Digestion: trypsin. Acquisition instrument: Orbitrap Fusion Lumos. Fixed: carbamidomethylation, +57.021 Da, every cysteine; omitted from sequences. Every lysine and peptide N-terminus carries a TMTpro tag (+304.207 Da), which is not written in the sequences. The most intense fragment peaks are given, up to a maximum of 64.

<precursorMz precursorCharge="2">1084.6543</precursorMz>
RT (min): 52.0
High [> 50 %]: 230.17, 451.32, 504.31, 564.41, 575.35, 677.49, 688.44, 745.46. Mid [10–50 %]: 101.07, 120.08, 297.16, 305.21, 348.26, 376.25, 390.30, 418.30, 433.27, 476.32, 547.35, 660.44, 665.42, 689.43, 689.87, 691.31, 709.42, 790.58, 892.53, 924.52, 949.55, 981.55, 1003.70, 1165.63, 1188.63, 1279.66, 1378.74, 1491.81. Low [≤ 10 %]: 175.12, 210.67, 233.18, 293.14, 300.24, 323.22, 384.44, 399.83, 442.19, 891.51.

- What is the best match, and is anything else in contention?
  AGAALGFGTDNVILIK
Certainty: 0.99

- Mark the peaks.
  imm. F 120.08
cleaved tag 305.21
a1 348.26
b1 376.25
b2 433.27
y1 451.32
a3 476.32
b3 504.31
a4 547.35
y2 564.41
b4 575.35
a5 660.44
y3 677.49
b5 688.44
b6 745.46
y4 790.58
b7 892.53
b8 949.55
y6 1003.70
b10 1165.63
b11 1279.66
b12 1378.74
b13 1491.81

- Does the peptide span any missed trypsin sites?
  None.